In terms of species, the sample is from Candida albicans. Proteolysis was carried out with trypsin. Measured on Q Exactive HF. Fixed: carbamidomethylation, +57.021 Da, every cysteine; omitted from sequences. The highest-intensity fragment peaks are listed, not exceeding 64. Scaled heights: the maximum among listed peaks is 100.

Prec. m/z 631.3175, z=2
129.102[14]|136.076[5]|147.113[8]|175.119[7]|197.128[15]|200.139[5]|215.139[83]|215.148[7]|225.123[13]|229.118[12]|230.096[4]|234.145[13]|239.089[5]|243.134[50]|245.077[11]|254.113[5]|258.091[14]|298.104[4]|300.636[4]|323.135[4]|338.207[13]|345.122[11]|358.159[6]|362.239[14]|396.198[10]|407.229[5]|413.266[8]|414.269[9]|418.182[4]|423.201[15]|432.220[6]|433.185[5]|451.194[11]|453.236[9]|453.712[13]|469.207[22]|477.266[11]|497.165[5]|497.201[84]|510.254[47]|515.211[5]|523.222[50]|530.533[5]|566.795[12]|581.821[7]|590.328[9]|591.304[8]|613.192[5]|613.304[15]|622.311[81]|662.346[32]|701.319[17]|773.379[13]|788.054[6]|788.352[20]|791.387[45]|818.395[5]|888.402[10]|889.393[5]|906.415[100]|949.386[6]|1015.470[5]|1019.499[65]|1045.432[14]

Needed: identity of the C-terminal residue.
Lysine, i.e. K.

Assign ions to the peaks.
147.113 (y1 +K) | 234.145 (y2 +S) | 362.239 (y3 +K) | 477.266 (y4 +D) | 591.304 (y5 +N) | 662.346 (y6 +A) | 791.387 (y7 +E) | 396.198 (y7^2+) | 906.415 (y8 +D) | 453.712 (y8^2+) | 1019.499 (y9 +L) | 510.254 (y9^2+) | 566.795 (y10^2+ +L) | 243.134 (b2 +EL) | 129.102 (y1-H2O) | 773.379 (y7-H2O) | 888.402 (y8-H2O) | 889.393 (y8-NH3) | 225.123 (b2-H2O) | 338.207 (b3-H2O) | 453.236 (b4-H2O) | 215.139 (a2) | 622.311 (parent-H2O^2+) | 229.118 (LD internal) | 245.077 (DE internal) | 358.159 (LDE internal)

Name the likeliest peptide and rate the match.
  ELLDEANDKSK | 0.99